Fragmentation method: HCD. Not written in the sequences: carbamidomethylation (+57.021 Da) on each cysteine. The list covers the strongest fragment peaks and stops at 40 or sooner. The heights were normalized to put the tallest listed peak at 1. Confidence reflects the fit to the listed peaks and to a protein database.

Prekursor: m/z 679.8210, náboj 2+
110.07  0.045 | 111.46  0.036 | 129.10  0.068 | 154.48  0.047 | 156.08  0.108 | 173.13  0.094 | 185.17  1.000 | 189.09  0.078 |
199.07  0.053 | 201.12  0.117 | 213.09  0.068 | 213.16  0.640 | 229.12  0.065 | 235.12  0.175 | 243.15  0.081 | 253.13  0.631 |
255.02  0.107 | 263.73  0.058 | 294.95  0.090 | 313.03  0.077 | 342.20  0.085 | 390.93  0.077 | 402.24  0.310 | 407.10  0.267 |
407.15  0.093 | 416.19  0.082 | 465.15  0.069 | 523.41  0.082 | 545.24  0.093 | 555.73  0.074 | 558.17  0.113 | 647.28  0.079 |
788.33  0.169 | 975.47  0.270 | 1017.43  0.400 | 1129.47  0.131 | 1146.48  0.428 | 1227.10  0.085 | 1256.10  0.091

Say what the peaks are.
110.07 (imm H) | 156.08 (y1) | 185.17 (a2) | 201.12 (int(VE-CO)) | 213.16 (b2) | 229.12 (int(VE)) | 235.12 (y2-H2O) | 253.13 (y2) | 342.20 (b3) | 416.19 (y3) | 545.24 (y4) | 788.33 (y6) | 1017.43 (y8) | 1146.48 (y9)

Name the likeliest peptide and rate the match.
IVETQNEEYPH [0.99]

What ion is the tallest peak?
m/z 185.17: a2, the first 2 residues (IV), charge 1+, minus CO.